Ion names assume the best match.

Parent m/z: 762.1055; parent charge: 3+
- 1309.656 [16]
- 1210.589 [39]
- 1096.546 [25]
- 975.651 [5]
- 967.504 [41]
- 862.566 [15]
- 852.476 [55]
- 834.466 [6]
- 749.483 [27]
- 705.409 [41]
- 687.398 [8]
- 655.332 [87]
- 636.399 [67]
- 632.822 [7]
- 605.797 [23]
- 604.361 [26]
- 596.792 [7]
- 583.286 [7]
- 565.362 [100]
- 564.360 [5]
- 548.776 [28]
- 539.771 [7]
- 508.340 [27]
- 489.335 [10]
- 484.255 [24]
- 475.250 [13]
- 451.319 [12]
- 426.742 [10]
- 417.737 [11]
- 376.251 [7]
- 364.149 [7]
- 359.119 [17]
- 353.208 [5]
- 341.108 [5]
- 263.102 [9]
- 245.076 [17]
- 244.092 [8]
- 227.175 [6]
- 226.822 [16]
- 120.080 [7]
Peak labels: 451.32 -> y1 +K(tmtpro), 508.34 -> y2 +G, 565.36 -> y3 +G, 636.40 -> y4 +A, 749.48 -> y5 +I, 862.57 -> y6 +L, 975.65 -> y7 +I, 376.25 -> b1 +(tmtpro)-A, 489.34 -> b2 +L, 604.36 -> b3 +D, 705.41 -> b4 +T, 852.48 -> b5 +F, 967.50 -> b6 +D, 1096.55 -> b7 +E, 1210.59 -> b8 +N, 1309.66 -> b9 +V, 687.40 -> b4-18, 834.47 -> b5-18, 227.18 -> int(IL), 244.09 -> int(EN), 245.08 -> int(DE), 263.10 -> int(FD), 341.11 -> int(DEN-18), 359.12 -> int(DEN), 364.15 -> int(DTF), 120.08 -> imm(F)
Match: (tmtpro)-ALDTFDENVILIAGGK(tmtpro), very high
Modified residues: a TMTpro tag on the N-terminus and a TMTpro tag on K16
Cleavages seen: 15 of 15
Species: Bdellovibrio bacteriovorus
Observed mass: 2283.295 Da
Residues the ladder does not order: none

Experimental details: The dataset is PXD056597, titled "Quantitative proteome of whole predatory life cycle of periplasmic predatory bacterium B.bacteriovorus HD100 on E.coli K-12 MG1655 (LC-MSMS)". Organism(s): Bdellovibrio bacteriovorus HD100. Proteins were digested with trypsin. Tandem mass spectra were obtained on Orbitrap Fusion Lumos.